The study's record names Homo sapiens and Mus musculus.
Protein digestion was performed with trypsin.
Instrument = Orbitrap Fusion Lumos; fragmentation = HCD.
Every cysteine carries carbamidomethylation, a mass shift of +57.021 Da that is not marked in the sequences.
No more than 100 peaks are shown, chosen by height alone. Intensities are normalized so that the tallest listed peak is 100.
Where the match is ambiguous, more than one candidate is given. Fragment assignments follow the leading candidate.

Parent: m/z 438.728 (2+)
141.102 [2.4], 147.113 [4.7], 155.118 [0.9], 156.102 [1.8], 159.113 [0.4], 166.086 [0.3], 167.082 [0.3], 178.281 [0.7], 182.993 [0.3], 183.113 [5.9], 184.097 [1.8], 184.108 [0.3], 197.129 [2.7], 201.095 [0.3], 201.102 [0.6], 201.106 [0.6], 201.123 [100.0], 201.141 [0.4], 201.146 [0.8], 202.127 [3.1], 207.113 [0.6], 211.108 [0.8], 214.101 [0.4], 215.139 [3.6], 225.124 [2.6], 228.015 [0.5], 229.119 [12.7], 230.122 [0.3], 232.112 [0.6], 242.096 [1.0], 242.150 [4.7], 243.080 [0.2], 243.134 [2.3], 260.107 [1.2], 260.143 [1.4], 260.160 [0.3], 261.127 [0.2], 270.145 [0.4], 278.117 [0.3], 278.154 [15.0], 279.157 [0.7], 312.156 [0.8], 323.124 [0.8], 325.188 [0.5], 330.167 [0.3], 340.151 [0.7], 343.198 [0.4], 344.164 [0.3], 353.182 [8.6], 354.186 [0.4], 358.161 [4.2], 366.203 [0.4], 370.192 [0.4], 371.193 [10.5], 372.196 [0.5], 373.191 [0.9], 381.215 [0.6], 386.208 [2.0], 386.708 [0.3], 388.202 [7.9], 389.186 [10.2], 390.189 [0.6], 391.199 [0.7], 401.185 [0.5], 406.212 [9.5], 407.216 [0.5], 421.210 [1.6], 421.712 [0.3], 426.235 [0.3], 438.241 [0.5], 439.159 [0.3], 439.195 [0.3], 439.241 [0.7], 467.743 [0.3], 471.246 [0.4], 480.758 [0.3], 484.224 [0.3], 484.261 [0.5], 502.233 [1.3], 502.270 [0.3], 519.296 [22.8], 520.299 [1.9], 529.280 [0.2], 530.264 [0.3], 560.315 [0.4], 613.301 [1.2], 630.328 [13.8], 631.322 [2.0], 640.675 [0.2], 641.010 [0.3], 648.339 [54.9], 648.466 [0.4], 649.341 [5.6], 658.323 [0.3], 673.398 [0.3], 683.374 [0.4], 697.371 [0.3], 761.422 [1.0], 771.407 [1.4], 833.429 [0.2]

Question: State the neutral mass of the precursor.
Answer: In daltons, 875.441, from (m/z − 1.00728) × 2.

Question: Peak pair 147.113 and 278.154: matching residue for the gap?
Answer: Here the gap is 131.041, a match for methionine (M) with its residue mass of 131.040.

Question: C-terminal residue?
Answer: Lysine (K).

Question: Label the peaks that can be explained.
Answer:
  147.113 y1 +K
  278.154 y2 +M
  406.212 y3 +Q
  519.296 y4 +I
  648.339 y5 +E
  761.422 y6 +L
  381.215 y6 2+
  229.119 b2 +DL
  358.161 b3 +E
  471.246 b4 +I
  260.143 y2-H2O
  261.127 y2-NH3
  388.202 y3-H2O
  389.186 y3-NH3
  502.270 y4-NH3
  630.328 y5-H2O
  211.108 b2-H2O
  340.151 b3-H2O
  201.123 a2
  330.167 a3
  215.139 internal-LE-CO
  225.124 internal-LE-H2O
  232.112 internal-QM-CO
  242.150 internal-IQ
  243.134 internal-LE
  260.107 internal-QM
  353.182 internal-EIQ-H2O
  371.193 internal-EIQ
  373.191 internal-IQM
  502.233 internal-EIQM
  202.127 a2 13C
  230.122 b2 13C
  279.157 y2 13C
  354.186 internal-EIQ-H2O 13C
  372.196 internal-EIQ 13C
  390.189 y3-NH3 13C
  407.216 y3 13C
  520.299 y4 13C
  649.341 y5 13C

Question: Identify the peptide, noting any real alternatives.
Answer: DLEIQMK (very strong, 98%)

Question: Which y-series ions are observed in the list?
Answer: y1, y2, y3, y4, y5 and y6.

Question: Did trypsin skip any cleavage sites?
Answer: Zero.

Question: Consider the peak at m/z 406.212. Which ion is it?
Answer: Assignment for m/z 406.212: y3, i.e. the last 3 residues (QMK), charge 1+.